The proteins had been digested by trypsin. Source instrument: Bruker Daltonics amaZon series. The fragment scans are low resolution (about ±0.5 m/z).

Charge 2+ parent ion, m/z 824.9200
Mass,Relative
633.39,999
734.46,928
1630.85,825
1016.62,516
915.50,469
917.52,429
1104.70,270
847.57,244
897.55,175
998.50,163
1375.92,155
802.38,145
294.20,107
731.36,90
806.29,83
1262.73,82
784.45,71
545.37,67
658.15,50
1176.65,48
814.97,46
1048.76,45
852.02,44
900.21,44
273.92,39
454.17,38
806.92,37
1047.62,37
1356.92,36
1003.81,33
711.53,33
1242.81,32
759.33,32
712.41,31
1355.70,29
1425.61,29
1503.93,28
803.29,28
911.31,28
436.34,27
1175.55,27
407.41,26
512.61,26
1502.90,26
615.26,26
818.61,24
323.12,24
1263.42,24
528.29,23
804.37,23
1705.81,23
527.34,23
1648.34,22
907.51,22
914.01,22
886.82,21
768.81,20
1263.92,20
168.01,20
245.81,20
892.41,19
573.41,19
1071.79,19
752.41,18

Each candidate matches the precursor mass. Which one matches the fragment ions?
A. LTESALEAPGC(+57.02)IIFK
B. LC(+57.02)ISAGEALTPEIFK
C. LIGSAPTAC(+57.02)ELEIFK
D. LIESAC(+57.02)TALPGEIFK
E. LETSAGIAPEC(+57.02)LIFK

Final answer: B, LC(+57.02)ISAGEALTPEIFK.

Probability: 0.99
Marked peaks:
294.20 y_2+
407.41 y_3+
527.34 b_5-H2O+
528.29 b_5-NH3+
545.37 b_5+
633.39 y_5+
731.36 b_7+
734.46 y_6+
784.45 b_8-H2O+
802.38 b_8+
803.29 b_8+ 13C
847.57 y_7+
897.55 b_9-H2O+
915.50 b_9+
998.50 b_10-H2O+
1016.62 b_10+
1047.62 y_9+
1104.70 y_10+
1175.55 y_11+
1262.73 y_12+
1355.70 b_13+
1375.92 y_13+
1502.90 b_14+
1503.93 b_14+ 13C